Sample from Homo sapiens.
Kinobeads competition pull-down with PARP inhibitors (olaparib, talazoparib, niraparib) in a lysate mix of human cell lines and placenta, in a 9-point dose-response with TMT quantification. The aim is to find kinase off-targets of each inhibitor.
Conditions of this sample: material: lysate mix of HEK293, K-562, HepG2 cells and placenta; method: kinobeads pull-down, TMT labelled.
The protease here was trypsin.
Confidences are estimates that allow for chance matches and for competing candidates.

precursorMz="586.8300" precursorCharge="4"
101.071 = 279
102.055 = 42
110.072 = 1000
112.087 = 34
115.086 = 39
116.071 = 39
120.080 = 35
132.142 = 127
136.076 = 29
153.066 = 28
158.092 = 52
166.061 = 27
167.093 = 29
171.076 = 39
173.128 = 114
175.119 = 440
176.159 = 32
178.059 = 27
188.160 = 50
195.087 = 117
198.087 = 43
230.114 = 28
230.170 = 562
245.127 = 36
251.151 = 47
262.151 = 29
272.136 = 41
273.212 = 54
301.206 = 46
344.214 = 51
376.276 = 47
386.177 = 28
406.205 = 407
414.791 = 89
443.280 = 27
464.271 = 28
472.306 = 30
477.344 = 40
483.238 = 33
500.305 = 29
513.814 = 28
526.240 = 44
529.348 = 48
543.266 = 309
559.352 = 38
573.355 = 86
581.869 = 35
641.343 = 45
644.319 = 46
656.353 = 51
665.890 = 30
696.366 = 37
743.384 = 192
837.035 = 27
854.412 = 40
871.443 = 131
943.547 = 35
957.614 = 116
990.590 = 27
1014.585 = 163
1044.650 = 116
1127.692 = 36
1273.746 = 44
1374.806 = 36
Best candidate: (tmt)-K(tmt)LQESTQTVQSLHGSSR
P(correct): 99%
Mods: a TMT 6/10/11-plex tag on the N-terminus and a TMT 6/10/11-plex tag on K1
Intensity explained: 73%
Bonds covered: 13 of 16
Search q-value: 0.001
Measured neutral mass: 2343.291 Da
What each peak is:
101.071 = 279 = imm. Q
102.055 = 42 = imm. E
110.072 = 1000 = imm. H
112.087 = 34 = imm. R-NH3
115.086 = 39 = ?
116.071 = 39 = ?
120.080 = 35 = ?
132.142 = 127 = ?
136.076 = 29 = ?
153.066 = 28 = ?
158.092 = 52 = y1-NH3
166.061 = 27 = ?
167.093 = 29 = int(HG-CO)
171.076 = 39 = ?
173.128 = 114 = ?
175.119 = 440 = y1
176.159 = 32 = ?
178.059 = 27 = ?
188.160 = 50 = ?
195.087 = 117 = int(HG)
198.087 = 43 = ?
230.114 = 28 = int(TQ)
230.170 = 562 = tag ion
245.127 = 36 = y2-NH3
251.151 = 47 = int(LH)
262.151 = 29 = y2
272.136 = 41 = y5^2
273.212 = 54 = ?
301.206 = 46 = ?
344.214 = 51 = ?
376.276 = 47 = ?
386.177 = 28 = ?
406.205 = 407 = y4
414.791 = 89 = b3^2
443.280 = 27 = ?
464.271 = 28 = ?
472.306 = 30 = ?
477.344 = 40 = ?
483.238 = 33 = ?
500.305 = 29 = ?
513.814 = 28 = ?
526.240 = 44 = y5-NH3
529.348 = 48 = ?
543.266 = 309 = y5
559.352 = 38 = ?
573.355 = 86 = b6^2
581.869 = 35 = ?
641.343 = 45 = ?
644.319 = 46 = ?
656.353 = 51 = y6
665.890 = 30 = ?
696.366 = 37 = ?
743.384 = 192 = y7
837.035 = 27 = ?
854.412 = 40 = y8-NH3
871.443 = 131 = y8
943.547 = 35 = ?
957.614 = 116 = b4
990.590 = 27 = ?
1014.585 = 163 = ?
1044.650 = 116 = b5
1127.692 = 36 = b6-H2O
1273.746 = 44 = b7
1374.806 = 36 = b8